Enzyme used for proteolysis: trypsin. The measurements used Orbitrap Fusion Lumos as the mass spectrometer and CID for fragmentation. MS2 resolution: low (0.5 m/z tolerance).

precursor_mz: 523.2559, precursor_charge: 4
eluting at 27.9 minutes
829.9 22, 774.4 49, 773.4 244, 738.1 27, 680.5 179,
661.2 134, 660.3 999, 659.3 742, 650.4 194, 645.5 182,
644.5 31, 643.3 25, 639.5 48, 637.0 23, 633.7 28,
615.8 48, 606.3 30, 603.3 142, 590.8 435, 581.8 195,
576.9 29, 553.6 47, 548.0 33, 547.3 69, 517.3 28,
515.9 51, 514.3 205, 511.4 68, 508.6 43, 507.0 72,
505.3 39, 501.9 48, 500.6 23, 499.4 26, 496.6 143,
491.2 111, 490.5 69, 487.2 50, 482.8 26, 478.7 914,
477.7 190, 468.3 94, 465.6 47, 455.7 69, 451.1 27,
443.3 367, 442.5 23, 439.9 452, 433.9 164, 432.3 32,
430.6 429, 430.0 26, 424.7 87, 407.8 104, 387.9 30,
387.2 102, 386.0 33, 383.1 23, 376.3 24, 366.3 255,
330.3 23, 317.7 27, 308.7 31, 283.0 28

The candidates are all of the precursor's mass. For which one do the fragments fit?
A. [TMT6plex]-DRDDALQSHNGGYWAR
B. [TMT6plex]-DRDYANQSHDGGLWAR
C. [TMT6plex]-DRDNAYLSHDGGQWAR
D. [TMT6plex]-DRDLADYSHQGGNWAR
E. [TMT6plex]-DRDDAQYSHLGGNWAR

E, [TMT6plex]-DRDDAQYSHLGGNWAR. Series b and y, matched ions: 12 for A, 20 for B, 13 for C, 16 for D and 26 for E.

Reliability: very strong, 99%
Peak annotations: 366.3 is b4++; 387.2 is y7++; 430.6 is y11+++; 432.3 is y3+; 439.9 is b9+++; 477.7 is b10+++; 581.8 is b8-H2O++; 590.8 is b8++; 603.3 is y5+; 650.4 is b9-H2O++; 659.3 is b9++; 660.3 is y6+; 661.2 is y6+ iso1; 680.5 is y12++; 773.4 is y7+; 774.4 is y7+ iso1